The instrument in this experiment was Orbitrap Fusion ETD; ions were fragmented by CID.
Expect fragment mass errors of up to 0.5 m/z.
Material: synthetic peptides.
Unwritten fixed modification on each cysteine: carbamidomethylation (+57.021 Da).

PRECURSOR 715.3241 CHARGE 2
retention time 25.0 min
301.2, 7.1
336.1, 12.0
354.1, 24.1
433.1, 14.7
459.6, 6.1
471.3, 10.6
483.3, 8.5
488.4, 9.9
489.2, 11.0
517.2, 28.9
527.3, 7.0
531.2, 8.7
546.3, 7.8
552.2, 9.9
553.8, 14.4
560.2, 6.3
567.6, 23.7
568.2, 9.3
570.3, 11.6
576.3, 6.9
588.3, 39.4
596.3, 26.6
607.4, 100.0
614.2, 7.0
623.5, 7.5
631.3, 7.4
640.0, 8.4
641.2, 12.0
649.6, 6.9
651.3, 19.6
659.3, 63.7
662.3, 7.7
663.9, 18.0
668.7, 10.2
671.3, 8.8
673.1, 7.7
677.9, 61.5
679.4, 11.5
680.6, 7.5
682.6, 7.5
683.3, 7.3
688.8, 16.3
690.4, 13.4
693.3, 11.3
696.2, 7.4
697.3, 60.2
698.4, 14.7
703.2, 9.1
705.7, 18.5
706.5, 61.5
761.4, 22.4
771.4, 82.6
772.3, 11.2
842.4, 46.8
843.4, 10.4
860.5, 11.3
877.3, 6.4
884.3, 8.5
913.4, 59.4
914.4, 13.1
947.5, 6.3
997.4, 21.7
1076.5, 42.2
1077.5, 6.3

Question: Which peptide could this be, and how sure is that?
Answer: SEHYAAPQLHGYG 90%

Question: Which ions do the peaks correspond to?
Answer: [(433.1, "y4"), (546.3, "y5"), (771.4, "y7"), (842.4, "y8"), (913.4, "y9"), (1076.5, "y10"), (607.4, "y11^2"), (354.1, "b3"), (517.2, "b4"), (588.3, "b5"), (659.3, "b6"), (884.3, "b8"), (997.4, "b9"), (596.3, "b11^2"), (677.9, "b12^2"), (336.1, "b3-H2O"), (570.3, "b5-H2O"), (641.2, "b6-H2O"), (489.2, "a4"), (560.2, "a5"), (631.3, "a6"), (706.5, "prec-H2O^2"), (772.3, "y7+i"), (843.4, "y8+i"), (914.4, "y9+i"), (1077.5, "y10+i")]